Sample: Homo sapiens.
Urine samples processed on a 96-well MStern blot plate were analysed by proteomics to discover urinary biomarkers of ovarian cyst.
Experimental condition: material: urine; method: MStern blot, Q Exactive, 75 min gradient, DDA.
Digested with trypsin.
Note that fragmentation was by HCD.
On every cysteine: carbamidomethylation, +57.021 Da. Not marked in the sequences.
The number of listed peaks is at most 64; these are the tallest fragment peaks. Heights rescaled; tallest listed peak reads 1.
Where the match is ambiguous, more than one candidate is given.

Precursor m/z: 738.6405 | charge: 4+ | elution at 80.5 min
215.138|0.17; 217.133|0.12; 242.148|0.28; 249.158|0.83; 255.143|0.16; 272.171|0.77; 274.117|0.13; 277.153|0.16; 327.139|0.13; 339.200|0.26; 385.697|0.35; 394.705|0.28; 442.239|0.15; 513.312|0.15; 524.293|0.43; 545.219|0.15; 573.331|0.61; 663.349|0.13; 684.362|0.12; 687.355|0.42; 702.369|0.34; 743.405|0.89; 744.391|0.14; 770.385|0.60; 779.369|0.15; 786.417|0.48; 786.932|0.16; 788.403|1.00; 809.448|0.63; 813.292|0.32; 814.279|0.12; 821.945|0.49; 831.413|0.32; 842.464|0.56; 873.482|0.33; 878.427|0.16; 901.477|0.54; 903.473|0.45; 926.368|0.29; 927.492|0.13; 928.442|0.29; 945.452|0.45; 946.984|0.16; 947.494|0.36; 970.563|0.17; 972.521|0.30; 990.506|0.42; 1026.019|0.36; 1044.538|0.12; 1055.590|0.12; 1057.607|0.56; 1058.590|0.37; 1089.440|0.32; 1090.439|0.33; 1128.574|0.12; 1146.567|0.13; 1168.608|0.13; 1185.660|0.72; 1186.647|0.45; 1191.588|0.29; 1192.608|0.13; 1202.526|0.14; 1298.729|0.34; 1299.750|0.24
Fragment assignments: 272.17 [y2+ +PR], 513.31 [y4+ +LQ], 743.41 [y6+ +TE], 842.46 [y7+ +V], 970.56 [y8+ +K], 1057.61 [y9+ +S], 1185.66 [y10+ +Q], 1298.73 [y11+ +I], 786.42 [y13++ +SW], 821.95 [y14++ +A], 903.47 [y15++ +Y], 946.98 [y16++ +S], 990.51 [y17++ +S], 1026.02 [y18++ +A], 684.36 [y18+++], 524.29 [b5+], 687.36 [b6+ +Y], 788.40 [b7+ +T], 394.71 [b7++], 901.48 [b8+ +L], 972.52 [b9+ +A], 255.14 [y2-NH3+], 770.39 [b7-H2O+], 385.70 [b7-H2O++], 442.24 [b8-H2O++], 1128.57 [b11-H2O+], 215.14 [internal TL], 242.15 [internal IQ], 274.12 [internal SW], 339.20 [internal LQP]
Match: NRPGVYTLASSYASWIQSKVTELQPR
Conf.: 99%
Mods: none | Calculated monoisotopic mass: 2950.5301 Da | Precursor error: +0.9 ppm | Bond coverage: 17 of 25 | Organism: Homo sapiens | Observed mass: 2950.533 Da | Residues the ladder does not order: N1-V5, S14-W15, T21-E22, L23-Q24, P25-R26